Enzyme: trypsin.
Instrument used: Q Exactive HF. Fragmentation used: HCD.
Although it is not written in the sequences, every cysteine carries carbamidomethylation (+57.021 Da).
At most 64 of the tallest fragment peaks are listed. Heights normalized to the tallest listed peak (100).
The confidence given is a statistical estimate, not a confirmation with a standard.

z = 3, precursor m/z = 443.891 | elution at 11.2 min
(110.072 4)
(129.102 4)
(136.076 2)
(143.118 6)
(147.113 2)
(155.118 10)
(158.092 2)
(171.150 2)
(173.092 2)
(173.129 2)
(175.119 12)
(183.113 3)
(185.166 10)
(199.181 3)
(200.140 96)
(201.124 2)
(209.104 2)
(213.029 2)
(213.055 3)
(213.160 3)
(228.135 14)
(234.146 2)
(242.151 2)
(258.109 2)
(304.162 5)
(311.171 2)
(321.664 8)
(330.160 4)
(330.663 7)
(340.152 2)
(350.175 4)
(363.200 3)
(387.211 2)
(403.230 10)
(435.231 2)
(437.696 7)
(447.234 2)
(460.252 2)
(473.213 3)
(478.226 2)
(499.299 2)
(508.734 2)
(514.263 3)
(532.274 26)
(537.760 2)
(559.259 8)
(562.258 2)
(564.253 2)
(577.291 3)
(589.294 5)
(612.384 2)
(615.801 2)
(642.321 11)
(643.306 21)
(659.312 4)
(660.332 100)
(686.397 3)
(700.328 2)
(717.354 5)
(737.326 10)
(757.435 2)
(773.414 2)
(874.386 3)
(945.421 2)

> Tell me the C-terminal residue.
The residue is arginine (R).

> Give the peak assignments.
imm H (110.072), y(1)-NH3 (158.092), y(1) (175.119), a(2) (185.166), b(2) (213.160), y(3) (363.200), y(7)++ (437.696), y(8)++ (473.213), y(4) (478.226), y(9)++ (508.734), y(10)++ (559.259), y(5) (577.291), y(11)++ (615.801), y(6) (737.326), y(7) (874.386), y(8) (945.421)

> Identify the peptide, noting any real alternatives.
VLTAAHCVDTSR (high)

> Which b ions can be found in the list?
b2.

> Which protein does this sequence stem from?
pancreatic elastase (cela1.6, Q6AZC0), residues 69 to 80.

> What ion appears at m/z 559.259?
The peak at m/z 559.259 is y(10)++: the last 10 residues (TAAHCVDTSR), charge 2+.

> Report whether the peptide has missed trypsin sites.
No missed sites.